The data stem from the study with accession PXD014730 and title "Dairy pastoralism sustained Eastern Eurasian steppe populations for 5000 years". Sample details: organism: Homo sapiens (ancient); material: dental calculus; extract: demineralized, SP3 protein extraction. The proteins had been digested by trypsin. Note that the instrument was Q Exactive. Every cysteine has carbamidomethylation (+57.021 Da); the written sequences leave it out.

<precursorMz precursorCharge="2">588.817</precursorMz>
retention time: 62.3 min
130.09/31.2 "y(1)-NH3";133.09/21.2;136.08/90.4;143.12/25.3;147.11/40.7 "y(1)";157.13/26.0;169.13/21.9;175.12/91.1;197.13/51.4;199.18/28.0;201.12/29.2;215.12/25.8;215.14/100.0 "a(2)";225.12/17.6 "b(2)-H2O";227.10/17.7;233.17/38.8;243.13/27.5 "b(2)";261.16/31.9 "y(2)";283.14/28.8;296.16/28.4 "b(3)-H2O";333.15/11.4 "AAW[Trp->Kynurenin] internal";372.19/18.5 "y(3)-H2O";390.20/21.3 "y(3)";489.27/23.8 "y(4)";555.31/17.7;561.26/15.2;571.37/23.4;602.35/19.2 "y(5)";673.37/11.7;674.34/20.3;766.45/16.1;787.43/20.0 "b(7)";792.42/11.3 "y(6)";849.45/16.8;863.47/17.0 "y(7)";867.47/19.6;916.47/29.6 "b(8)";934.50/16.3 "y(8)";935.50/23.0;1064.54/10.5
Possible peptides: {"ELAAW[Trp->Kynurenin]LVENK": "90%"}
Formula: C53H85N13O17 | Monoisotopic mass: 1175.6186 Da | Matched intensity: 41% | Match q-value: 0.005 | Measured neutral mass: 1175.619 Da